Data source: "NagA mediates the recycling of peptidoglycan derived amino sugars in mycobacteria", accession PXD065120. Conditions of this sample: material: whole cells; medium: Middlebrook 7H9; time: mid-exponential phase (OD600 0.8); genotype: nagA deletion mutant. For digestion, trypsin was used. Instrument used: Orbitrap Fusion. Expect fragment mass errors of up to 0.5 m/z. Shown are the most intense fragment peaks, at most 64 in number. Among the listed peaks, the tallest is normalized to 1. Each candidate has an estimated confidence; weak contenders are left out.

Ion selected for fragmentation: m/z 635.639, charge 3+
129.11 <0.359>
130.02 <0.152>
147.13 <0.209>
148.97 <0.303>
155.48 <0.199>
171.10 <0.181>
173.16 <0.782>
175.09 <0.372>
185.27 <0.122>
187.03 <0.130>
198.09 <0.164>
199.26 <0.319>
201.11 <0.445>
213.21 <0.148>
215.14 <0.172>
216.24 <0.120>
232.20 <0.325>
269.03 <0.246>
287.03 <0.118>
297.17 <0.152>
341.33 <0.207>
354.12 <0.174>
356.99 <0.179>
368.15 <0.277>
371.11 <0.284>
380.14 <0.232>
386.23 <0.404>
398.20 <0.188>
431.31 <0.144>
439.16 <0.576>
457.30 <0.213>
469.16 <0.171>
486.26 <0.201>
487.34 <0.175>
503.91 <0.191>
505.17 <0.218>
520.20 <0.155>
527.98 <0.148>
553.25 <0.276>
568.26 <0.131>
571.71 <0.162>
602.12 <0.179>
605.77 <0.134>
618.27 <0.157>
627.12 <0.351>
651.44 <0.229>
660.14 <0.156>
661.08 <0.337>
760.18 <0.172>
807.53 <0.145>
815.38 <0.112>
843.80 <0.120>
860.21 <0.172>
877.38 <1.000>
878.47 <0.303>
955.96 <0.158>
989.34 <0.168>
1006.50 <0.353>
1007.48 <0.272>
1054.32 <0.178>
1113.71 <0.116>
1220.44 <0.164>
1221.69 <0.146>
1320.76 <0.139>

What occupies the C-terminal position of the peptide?
Arginine [R].

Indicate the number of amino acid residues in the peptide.
Peptide length = 18 residues.

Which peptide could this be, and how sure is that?
1) AEGGTAVVTLEPC[Carbamidomethyl]NHHGR | very strong

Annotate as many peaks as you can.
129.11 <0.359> [?]
130.02 <0.152> [?]
147.13 <0.209> [?]
148.97 <0.303> [?]
155.48 <0.199> [?]
171.10 <0.181> [?]
173.16 <0.782> [a2]
175.09 <0.372> [y1]
185.27 <0.122> [y3^2+]
187.03 <0.130> [?]
198.09 <0.164> [?]
199.26 <0.319> [?]
201.11 <0.445> [b2]
213.21 <0.148> [?]
215.14 <0.172> [y2-NH3]
216.24 <0.120> [?]
232.20 <0.325> [y2]
269.03 <0.246> [?]
287.03 <0.118> [?]
297.17 <0.152> [b4-H2O]
341.33 <0.207> [?]
354.12 <0.174> [?]
356.99 <0.179> [?]
368.15 <0.277> [?]
371.11 <0.284> [?]
380.14 <0.232> [?]
386.23 <0.404> [?]
398.20 <0.188> [b5-H2O]
431.31 <0.144> [?]
439.16 <0.576> [y7^2+]
457.30 <0.213> [?]
469.16 <0.171> [b6-H2O]
486.26 <0.201> [?]
487.34 <0.175> [?]
503.91 <0.191> [y8^2+]
505.17 <0.218> [?]
520.20 <0.155> [?]
527.98 <0.148> [?]
553.25 <0.276> [?]
568.26 <0.131> [b7-H2O]
571.71 <0.162> [?]
602.12 <0.179> [?]
605.77 <0.134> [?]
618.27 <0.157> [?]
627.12 <0.351> [?]
651.44 <0.229> [y11-H2O^2+]
660.14 <0.156> [?]
661.08 <0.337> [?]
760.18 <0.172> [?]
807.53 <0.145> [?]
815.38 <0.112> [y15-H2O^2+]
843.80 <0.120> [?]
860.21 <0.172> [?]
877.38 <1.000> [y7]
878.47 <0.303> [y7 iso1]
955.96 <0.158> [?]
989.34 <0.168> [?]
1006.50 <0.353> [y8]
1007.48 <0.272> [y8 iso1]
1054.32 <0.178> [?]
1113.71 <0.116> [?]
1220.44 <0.164> [y10]
1221.69 <0.146> [?]
1320.76 <0.139> [?]